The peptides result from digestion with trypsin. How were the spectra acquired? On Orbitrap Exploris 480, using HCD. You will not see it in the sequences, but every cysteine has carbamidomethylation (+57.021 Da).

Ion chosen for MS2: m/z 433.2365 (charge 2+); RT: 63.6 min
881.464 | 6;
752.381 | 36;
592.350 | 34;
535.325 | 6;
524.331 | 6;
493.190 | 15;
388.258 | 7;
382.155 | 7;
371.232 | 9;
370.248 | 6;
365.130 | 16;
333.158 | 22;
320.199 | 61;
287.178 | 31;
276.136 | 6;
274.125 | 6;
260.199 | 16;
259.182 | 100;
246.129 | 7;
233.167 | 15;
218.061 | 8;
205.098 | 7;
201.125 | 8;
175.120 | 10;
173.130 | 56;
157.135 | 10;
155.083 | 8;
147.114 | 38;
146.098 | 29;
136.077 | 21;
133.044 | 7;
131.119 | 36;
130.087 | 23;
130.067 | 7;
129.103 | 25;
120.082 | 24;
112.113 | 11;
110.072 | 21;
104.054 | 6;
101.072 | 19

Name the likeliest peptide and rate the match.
{"LCGFQIK": "almost certain"}

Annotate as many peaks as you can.
- y(1), 147.114
- y(6), 752.381
- y(5), 592.350
- y(1)-H2O, 129.103
- imm F, 120.082
- y(1)-NH3, 130.087
- internal GFQ, 333.158
- imm Q, 101.072
- internal CGF, 365.130
- y(2), 260.199
- internal CGFQ, 493.190
- y(3)-NH3, 371.232
- imm C(cam), 133.044
- y(3), 388.258
- a(2), 246.129
- y(3)-H2O, 370.248
- y(4), 535.325
- b(2), 274.125